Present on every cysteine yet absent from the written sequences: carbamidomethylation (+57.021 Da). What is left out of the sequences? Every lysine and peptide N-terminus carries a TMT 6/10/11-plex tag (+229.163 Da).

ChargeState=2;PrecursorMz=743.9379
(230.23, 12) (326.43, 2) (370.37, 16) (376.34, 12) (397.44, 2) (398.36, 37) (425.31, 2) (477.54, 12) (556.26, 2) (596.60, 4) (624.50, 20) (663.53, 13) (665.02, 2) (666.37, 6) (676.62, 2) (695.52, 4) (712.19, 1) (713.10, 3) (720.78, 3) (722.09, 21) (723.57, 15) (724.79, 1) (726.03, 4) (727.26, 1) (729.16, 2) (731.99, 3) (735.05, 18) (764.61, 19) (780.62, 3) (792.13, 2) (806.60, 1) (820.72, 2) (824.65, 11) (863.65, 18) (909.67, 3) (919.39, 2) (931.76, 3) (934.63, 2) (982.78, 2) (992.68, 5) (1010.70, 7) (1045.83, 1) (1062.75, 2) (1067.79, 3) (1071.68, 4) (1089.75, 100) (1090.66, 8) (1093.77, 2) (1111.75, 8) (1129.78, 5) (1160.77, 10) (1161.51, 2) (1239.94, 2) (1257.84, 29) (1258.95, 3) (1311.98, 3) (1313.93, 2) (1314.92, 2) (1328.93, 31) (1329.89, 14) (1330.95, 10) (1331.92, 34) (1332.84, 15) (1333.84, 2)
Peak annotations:
* 370.37 = a2
* 376.34 = y1
* 398.36 = b2
* 477.54 = y2
* 624.50 = b4
* 663.53 = y3
* 695.52 = a5
* 723.57 = b5
* 735.05 = p-H2O²⁺
* 764.61 = y4
* 806.60 = b6-H2O
* 824.65 = b6
* 863.65 = y5
* 982.78 = a7
* 1010.70 = b7
* 1071.68 = y7-H2O
* 1089.75 = y7
* 1090.66 = y7 M+1
* 1111.75 = b8
* 1160.77 = y8
Top hit: PAPEVTWTK
Conf.: near certain
Close rivals: none
Modifications: only the fixed ones
Precursor mass error: +1.0 ppm
Protein match: Titin (Ttn, A2ASS6)

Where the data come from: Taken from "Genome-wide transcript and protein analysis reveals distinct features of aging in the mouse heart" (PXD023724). The sample originates from Mus musculus. Recorded for this sample: strain: Diversity Outbred; material: heart; mixed in run: 10 mice of ages 6, 12 and 18 months, both sexes. Proteins were proteolysed with trypsin. The peptide ions were fragmented by CID; the mass spectrometer was Orbitrap Fusion. Fragment m/z values are accurate only to about 0.5.